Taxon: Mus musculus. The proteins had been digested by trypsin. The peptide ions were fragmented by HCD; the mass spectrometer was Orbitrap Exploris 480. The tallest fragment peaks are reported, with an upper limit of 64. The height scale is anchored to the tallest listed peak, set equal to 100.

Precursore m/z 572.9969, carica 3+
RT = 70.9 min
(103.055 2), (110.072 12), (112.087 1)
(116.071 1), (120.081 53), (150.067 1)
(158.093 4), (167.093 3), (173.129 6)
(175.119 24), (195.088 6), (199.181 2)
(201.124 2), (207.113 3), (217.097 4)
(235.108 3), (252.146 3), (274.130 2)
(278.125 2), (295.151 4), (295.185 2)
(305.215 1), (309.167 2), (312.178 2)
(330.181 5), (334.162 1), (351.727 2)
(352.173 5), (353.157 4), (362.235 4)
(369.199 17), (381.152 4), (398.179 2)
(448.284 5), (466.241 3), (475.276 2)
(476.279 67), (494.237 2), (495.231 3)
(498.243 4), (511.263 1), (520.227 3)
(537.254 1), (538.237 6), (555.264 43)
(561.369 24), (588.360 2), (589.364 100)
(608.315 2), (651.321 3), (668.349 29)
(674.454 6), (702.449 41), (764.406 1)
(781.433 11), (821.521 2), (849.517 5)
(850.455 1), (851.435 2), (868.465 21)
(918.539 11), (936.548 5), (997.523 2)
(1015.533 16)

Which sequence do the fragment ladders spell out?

The precursor's neutral mass is 1715.969 Da, given m/z 572.9969 and charge 3+.

The y series is read from the C-terminus and starts from water plus a proton (19.018):
y1 175.119: +156.101 = R
y2 312.178: +137.059 = H
y3 369.199: +57.021 = G
y4 498.243: +129.044 = E
y5 555.264: +57.021 = G
y6 668.349: +113.085 = L/I
y7 781.433: +113.084 = L/I
y8 868.465: +87.032 = S
y9 1015.533: +147.068 = F
Taking the last y ion from MH+ leaves 701.44 = a gap of unknown composition

In the b series, reading runs from the N-terminus and begins at a proton (1.007):
b1 362.235: +361.228 = G with the terminal +304.21
b2 476.279: +114.044 = N
b3 589.364: +113.085 = L/I
b4 702.449: +113.085 = L/I
b5 849.517: +147.068 = F
b6 936.548: +87.031 = S

Sequence matched: (tmtpro)-GNLLFSLIGEGHR (theoretical mass 1715.964 Da). Telling L from I takes more than these masses.

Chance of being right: 99%
Explained peaks:
- immonium H, 110.072
- immonium R-NH3, 112.087
- immonium F, 120.081
- y1-NH3, 158.093
- int GH-CO, 167.093
- int SL-CO, 173.129
- y1, 175.119
- int GH, 195.088
- int SL, 201.124
- int FS-CO, 207.113
- int FS-H2O, 217.097
- int FS, 235.108
- y2-NH3, 295.151
- tag ion, 305.215
- y2, 312.178
- y3-NH3, 352.173
- b1, 362.235
- y3, 369.199
- int GEGH, 381.152
- a2, 448.284
- b2, 476.279
- y4, 498.243
- y5-H2O, 537.254
- y5-NH3, 538.237
- y5, 555.264
- a3, 561.369
- b3, 589.364
- y6-NH3, 651.321
- y6, 668.349
- a4, 674.454
- b4, 702.449
- y7-NH3, 764.406
- y7, 781.433
- a5, 821.521
- b5, 849.517
- y8-H2O, 850.455
- y8-NH3, 851.435
- y8, 868.465
- b6-H2O, 918.539
- b6, 936.548
- y9-H2O, 997.523
- y9, 1015.533